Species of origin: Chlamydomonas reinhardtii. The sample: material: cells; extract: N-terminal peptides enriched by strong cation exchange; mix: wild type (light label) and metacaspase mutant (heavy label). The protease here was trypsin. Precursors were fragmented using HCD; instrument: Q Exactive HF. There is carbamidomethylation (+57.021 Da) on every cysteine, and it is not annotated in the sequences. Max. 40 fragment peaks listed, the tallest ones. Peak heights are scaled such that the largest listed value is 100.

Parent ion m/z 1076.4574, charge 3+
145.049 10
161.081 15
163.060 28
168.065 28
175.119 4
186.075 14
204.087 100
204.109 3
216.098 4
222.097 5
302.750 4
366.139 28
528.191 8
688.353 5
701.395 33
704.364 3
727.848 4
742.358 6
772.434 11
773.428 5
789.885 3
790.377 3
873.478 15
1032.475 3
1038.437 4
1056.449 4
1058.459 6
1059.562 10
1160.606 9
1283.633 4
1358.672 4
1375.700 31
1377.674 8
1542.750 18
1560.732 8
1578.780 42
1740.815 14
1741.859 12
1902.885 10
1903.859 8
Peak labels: y1 (175.12); y7 (701.40); y8 (772.43); y9 (873.48); y10 (1059.56); y11 (1160.61); b2 (216.10); oxonium HexNAc-2H2O (168.07); oxonium HexNAc-H2O (186.08); oxonium HexNAc (204.09); oxonium HexHexNAc (366.14); oxonium Hex2HexNAc (528.19); Y0++ (688.35); Y1++ (789.89); Y0 (1375.70); Y1 (1578.78)
Top candidate: NTTWTAPAGTTVR plus an N-glycan near 1851 Da; its composition is open, taking the precursor as the M+1 isotope peak
Estimated confidence: strong
Neutral mass: 3226.350 Da